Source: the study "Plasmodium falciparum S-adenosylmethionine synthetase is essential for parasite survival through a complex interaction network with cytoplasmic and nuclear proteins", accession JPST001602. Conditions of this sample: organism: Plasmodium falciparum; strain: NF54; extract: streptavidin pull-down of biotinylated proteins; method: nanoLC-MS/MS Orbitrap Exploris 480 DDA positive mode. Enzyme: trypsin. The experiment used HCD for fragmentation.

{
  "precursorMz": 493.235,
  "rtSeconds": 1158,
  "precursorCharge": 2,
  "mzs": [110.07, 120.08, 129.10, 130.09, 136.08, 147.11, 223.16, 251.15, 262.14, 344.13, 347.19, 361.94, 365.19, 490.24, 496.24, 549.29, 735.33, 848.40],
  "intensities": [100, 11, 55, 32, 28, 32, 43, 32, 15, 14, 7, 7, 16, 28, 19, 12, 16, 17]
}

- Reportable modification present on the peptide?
  Modifications to report: none.

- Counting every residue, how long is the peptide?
  A total of 8 residues.

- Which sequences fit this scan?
  HLNMPMDK [99%]

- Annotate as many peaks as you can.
  y1 +K (147.11), y2 +D (262.14), y4 +PM (490.24), y6 +NM (735.33), y7 +L (848.40), b2 +HL (251.15), b3 +N (365.19), b4 +M (496.24), y1-18 (129.10), y1-17 (130.09), b3-18 (347.19), a2 (223.16), int. PMD (344.13), imm H (110.07)

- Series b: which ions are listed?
  b2, b3 and b4.

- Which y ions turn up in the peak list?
  y1, y2, y4, y6 and y7.

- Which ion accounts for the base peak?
  The m/z 110.07 peak is imm H, meaning the immonium ion of histidine.

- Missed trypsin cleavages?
  No, none.